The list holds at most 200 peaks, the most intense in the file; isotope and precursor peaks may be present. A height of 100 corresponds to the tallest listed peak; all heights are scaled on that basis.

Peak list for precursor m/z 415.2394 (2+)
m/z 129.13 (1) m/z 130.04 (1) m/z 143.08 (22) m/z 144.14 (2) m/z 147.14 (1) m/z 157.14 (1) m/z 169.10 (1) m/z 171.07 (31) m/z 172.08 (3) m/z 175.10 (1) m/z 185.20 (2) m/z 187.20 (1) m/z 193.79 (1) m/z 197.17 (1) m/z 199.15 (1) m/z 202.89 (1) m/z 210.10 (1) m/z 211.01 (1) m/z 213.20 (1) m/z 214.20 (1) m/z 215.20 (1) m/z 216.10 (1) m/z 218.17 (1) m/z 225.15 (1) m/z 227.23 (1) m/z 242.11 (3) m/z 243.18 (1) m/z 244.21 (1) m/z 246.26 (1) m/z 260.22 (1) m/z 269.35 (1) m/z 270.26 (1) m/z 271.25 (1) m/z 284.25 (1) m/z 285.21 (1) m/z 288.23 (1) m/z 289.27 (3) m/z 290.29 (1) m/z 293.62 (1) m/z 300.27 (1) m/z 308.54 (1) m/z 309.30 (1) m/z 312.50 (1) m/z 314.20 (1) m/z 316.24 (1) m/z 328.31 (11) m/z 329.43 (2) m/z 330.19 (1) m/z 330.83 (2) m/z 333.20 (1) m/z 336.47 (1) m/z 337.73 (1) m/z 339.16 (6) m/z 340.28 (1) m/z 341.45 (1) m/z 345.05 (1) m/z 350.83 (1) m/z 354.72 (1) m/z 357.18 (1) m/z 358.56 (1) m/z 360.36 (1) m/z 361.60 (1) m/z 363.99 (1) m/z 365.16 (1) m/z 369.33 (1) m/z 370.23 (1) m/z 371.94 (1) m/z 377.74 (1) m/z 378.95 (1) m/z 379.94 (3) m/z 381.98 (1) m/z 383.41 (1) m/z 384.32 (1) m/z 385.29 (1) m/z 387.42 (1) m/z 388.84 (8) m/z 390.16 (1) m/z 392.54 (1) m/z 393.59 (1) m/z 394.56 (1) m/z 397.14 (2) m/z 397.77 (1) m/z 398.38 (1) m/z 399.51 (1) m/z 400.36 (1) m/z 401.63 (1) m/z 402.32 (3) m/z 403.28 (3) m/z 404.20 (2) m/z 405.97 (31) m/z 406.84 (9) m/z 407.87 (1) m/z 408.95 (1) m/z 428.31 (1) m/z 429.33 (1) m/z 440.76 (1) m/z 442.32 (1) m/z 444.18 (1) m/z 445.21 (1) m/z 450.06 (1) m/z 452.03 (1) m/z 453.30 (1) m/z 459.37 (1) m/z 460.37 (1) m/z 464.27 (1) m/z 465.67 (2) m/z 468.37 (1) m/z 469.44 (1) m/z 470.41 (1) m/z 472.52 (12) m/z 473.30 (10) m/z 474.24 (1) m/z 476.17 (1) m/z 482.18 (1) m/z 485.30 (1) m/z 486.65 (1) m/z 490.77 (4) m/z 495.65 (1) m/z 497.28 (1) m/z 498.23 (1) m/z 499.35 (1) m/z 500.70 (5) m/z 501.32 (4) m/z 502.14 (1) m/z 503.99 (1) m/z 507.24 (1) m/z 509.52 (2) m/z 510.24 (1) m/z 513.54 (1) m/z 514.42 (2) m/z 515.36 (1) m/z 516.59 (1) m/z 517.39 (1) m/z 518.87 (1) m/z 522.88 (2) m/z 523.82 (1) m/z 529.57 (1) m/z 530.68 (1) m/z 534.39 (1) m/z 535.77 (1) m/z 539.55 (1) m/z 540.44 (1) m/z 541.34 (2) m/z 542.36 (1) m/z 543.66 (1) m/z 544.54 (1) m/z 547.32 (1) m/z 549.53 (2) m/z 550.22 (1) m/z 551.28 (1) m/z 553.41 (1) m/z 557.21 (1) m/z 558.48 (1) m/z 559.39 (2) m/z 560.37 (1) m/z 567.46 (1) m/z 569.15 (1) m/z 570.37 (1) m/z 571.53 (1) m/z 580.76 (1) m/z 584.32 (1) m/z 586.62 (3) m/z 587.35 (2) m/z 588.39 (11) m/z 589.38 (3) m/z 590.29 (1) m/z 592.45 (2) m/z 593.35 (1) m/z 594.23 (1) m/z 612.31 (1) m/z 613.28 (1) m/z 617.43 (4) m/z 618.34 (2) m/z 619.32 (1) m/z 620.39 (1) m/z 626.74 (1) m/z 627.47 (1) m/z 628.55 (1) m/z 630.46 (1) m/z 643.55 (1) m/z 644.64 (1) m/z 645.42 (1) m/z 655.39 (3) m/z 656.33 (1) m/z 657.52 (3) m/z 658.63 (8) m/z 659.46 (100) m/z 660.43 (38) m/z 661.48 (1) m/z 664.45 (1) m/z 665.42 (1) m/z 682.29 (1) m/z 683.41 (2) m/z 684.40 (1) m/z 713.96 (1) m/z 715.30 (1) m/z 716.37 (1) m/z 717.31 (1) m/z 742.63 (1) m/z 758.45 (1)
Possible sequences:
  AVADALAAK (confidence 0.99)
Chemical formula: C36H64N10O12
Monoisotopic mass: 828.4705 Da
Matched intensity: 56%
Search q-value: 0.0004
From protein: Enoyl reductase (ER) domain-containing protein (CHLRE_16g677950v5, A0A2K3CV96)
Protein's organism: Chlamydomonas reinhardtii
Annotated peaks:
a2: 143.08
b2: 171.07
b3: 242.11
y3: 289.27
b4-H2O: 339.16
y8++: 379.94
y4: 402.32
prec-H2O++: 405.97
y5: 473.30
y5 isotope: 474.24
b6: 541.34
b6 isotope: 542.36
y6: 588.39
y6 isotope: 589.38
a8: 655.39
y7: 659.46
y7 isotope: 660.43

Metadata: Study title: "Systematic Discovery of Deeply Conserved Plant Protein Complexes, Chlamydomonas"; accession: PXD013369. Sample from Chlamydomonas reinhardtii. Digestion of the proteins employed trypsin. Fragment m/z values are accurate only to about 0.5.